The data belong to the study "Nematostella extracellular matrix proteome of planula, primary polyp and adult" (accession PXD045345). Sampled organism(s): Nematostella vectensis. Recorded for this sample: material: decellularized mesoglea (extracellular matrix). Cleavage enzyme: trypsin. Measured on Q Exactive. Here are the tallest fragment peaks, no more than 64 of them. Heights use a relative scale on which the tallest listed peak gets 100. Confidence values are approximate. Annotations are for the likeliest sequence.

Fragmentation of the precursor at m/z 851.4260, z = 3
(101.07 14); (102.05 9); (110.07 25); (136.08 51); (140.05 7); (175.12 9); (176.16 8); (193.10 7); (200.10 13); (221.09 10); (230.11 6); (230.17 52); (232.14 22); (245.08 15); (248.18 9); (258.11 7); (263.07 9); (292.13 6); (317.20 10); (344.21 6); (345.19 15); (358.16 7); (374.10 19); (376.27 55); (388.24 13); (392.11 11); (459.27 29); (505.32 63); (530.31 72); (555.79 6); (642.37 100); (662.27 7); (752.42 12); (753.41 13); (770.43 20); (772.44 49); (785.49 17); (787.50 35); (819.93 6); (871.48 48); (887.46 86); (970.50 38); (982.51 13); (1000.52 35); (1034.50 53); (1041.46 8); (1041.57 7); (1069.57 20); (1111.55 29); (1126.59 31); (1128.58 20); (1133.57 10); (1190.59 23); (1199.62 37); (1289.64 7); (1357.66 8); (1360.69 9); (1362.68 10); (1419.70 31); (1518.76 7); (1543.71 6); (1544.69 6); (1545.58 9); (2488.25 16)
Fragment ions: 101.07: immonium Q; 102.05: immonium E; 110.07: immonium H; 136.08: immonium Y; 193.10: internal-GY-CO; 200.10: internal-AQ; 221.09: internal-GY; 230.11: internal-TQ; 230.17: intact tag; 245.08: internal-ED; 258.11: internal-QE; 263.07: internal-DM[Oxidation]; 292.13: internal-GYA; 317.20: b1; 358.16: internal-IED; 374.10: internal-EDM[Oxidation]-H2O; 376.27: y1; 388.24: b2; 392.11: internal-EDM[Oxidation]; 459.27: b3; 505.32: y2; 530.31: b4; 555.79: y7-H2O++; 642.37: y3; 752.42: y4-H2O; 753.41: y4-NH3; 770.43: y4; 772.44: b6; 871.48: y5; 887.46: b7; 970.50: b8-CH4SO; 982.51: y6-H2O; 1000.52: y6; 1034.50: b8; 1069.57: b9-CH4SO; 1111.55: y7-NH3; 1126.59: b10-CH4SO; 1128.58: y7; 1133.57: b9; 1190.59: b10; 1199.62: y8; 1289.64: b11-CH4SO; 1360.69: b12-CH4SO; 1362.68: y9; 1419.70: y10; 1518.76: y11
Assignment: [TMT6plex]-SAAAIEDM[Oxidation]VGYAQETQHEK[TMT6plex], very high
Theoretical neutral mass: 2551.2630 Da | Matched intensity: 86% | Bonds covered: 17 of 18 | Taxon: Nematostella vectensis | Precursor neutral mass: 2551.256 Da | Stretches of unproven order: I5-E6